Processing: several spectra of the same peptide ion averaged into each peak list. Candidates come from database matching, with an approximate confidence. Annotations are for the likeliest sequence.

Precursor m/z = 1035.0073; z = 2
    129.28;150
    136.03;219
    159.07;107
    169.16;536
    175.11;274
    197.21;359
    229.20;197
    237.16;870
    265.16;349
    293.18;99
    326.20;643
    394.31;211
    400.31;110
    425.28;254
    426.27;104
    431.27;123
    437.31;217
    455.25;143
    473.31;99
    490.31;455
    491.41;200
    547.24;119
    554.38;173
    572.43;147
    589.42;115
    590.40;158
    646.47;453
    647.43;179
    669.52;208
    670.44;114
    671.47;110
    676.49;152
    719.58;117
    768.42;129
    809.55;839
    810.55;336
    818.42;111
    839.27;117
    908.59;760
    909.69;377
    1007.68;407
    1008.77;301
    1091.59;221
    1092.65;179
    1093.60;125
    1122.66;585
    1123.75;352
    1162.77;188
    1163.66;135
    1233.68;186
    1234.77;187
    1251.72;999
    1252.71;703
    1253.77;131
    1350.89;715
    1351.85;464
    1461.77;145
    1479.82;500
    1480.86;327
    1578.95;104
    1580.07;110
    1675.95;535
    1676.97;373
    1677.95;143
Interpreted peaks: 1251.72 (y11), 237.16 (a2), 809.55 (y7), 908.59 (y8), 1350.89 (y12), 1252.71 (y11 13C), 1122.66 (y10), 1675.95 (y15), 1479.82 (y13), 1351.85 (y12 13C), 490.31 (y4), 646.47 (y6), 1007.68 (y9), 909.69 (y8 13C), 1676.97 (y15 13C), 1123.75 (y10 13C), 265.16 (b2), 810.55 (y7 13C), 1008.77 (y9 13C), 175.11 (y1), 136.03 (Y immonium), 394.31 (b3), 1234.77 (y11-NH3), 1233.68 (y11-H2O), 647.43 (y6 13C), 590.40 (b5), 572.43 (y5-NH3 or b5-H2O), 1461.77 (y13-H2O), 719.58 (b6), 589.42 (y5), 818.42 (b7), 1578.95 (y14), 473.31 (b4-H2O or y4-NH3)
Leading candidate: TYEPVEVEDVVYGVSVER (prob. 99%)
Modified residues: none
Calculated monoisotopic mass: 2068.0001 Da
Intensity explained: 68%
Order taken from the database: T1-Y2, S15-E17

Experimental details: Source species: Zea mays. Peptides were fragmented with HCD. MS2 resolution: low (0.5 m/z tolerance).